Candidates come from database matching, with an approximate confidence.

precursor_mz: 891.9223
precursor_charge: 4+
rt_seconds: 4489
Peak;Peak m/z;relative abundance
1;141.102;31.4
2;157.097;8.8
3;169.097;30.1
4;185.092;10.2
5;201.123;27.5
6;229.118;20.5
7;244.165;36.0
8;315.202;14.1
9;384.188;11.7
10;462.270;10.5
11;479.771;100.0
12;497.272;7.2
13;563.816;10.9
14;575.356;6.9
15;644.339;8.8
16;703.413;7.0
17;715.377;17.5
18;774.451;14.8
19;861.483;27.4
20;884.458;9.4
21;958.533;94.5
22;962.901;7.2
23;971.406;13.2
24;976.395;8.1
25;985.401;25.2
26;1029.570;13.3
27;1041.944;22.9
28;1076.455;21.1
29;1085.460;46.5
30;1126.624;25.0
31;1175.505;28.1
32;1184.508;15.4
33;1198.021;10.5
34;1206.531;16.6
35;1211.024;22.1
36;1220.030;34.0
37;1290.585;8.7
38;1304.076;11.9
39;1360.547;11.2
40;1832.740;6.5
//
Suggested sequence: VEDATEREEEGDEGGQTHLSPTAPAPSAQLFAPK - firm, 99%
Chemical formula: C151H234N42O58
Bond coverage: 17 of 33
Organism: Homo sapiens
Precursor neutral mass: 3563.660 Da
Explained peaks: {"int(AP-CO)": 141.102, "int(SP-CO)": 157.097, "int(AP)": 169.097, "int(SP)": 185.092, "a2": 201.123, "b2": 229.118, "y2": 244.165, "y3": 315.202, "int(PSAQ)": 384.188, "y4": 462.270, "y9++": 479.771, "int(PSAQL)": 497.272, "y11++": 563.816, "y5": 575.356, "int(PSAQLF)": 644.339, "y6": 703.413, "y7": 774.451, "y8": 861.483, "y9": 958.533, "b18-H2O++": 976.395, "b18++": 985.401, "y10": 1029.570, "b19++": 1041.944, "b20-H2O++": 1076.455, "b20++": 1085.460, "y11": 1126.624, "b22-H2O++": 1175.505, "b22++": 1184.508, "b23-H2O++": 1211.024, "b23++": 1220.030, "b25++": 1304.076, "b12": 1360.547, "b17": 1832.740}

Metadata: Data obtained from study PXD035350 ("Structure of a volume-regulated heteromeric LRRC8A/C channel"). Species in the dataset: Homo sapiens and Mus musculus. Digestion was done with trypsin. Instrument = Orbitrap Exploris 480.